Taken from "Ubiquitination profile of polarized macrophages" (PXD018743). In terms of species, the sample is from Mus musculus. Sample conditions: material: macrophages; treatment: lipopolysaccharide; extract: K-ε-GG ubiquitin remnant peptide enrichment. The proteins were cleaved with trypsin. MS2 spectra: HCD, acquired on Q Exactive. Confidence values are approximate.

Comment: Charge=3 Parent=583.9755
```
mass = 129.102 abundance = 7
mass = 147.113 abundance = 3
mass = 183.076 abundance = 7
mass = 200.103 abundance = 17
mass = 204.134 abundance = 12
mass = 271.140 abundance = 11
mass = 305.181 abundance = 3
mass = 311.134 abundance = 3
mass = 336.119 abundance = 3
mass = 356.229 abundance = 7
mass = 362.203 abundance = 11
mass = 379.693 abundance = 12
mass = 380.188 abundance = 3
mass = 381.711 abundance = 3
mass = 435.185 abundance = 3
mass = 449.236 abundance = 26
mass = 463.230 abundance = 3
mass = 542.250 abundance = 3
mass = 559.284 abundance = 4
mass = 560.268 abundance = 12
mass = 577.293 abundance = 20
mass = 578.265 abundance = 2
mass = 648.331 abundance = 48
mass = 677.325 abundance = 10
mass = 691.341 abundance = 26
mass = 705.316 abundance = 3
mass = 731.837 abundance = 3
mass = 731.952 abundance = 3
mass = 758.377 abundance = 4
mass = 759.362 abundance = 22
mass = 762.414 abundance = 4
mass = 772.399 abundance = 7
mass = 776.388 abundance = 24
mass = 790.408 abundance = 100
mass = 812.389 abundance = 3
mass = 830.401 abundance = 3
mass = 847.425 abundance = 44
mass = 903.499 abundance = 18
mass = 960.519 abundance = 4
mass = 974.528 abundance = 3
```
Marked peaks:
mz,ion
147.113,y1
204.134,y2
305.181,y3
362.203,y4
449.236,y5
577.293,y6
648.331,y7
776.388,y8
847.425,y9
960.519,y10
356.229,b2
691.341,b5
790.408,b6
903.499,b7
974.528,b8
129.102,y1-H2O
560.268,y6-NH3
758.377,y8-H2O
759.362,y8-NH3
379.693,y8-H2O++
380.188,y8-NH3++
830.401,y9-NH3
559.284,b4-NH3
772.399,b6-H2O
762.414,a6
200.103,internal-AQ
271.140,internal-AQA
336.119,internal-GYD
435.185,internal-GYDV
463.230,internal-K[GG]GY
Rank 1: IK[GG]GYDVIAQAQSGTGK, probability 99%
Modified residues: a diglycine remnant of ubiquitin on K2; Formula: C75H124N22O26; Monoisotopic mass: 1748.9057 Da; Neutral mass: 1748.905 Da; Specificity: one end was not made by the enzyme